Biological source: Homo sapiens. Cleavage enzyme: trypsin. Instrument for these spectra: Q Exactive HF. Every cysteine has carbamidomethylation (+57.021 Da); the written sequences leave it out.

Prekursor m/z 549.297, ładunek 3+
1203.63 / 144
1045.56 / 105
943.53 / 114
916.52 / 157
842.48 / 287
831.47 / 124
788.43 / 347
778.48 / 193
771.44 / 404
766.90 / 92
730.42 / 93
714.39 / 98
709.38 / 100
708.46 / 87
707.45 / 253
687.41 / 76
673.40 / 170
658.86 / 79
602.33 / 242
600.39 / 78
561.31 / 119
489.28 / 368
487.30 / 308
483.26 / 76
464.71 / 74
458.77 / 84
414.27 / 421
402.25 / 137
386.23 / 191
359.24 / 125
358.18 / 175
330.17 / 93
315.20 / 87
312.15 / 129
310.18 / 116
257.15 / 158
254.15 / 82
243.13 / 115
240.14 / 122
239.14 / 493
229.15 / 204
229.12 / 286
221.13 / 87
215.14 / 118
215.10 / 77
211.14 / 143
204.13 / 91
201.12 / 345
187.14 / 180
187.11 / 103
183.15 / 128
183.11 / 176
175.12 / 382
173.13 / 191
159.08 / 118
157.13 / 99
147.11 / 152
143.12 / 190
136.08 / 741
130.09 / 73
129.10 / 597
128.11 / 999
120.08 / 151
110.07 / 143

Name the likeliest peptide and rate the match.
LDTLSAEKDALSGAVR, almost certain

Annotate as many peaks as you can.
y1+ 175.12, y5+ 489.28, y8+ 788.43, a2+ 201.12, b2+ 229.12, y12++ 602.33, y7+ 673.40, y9+ 916.52, y12+ 1203.63, y4+ 402.25, b3-H2O+ 312.15, y10+ 1045.56, y14++ 709.38, b3+ 330.17, y15++ 766.90, y9++ 458.77, y13++ 658.86

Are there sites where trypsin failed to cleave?
It contains 1, located after K8.

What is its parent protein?
Huntingtin-interacting protein 1-related protein (HIP1R, O75146), residues 549 to 564.

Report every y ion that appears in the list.
y1, y4, y5, y7, y8, y9, y10, y12, y13, y14 and y15.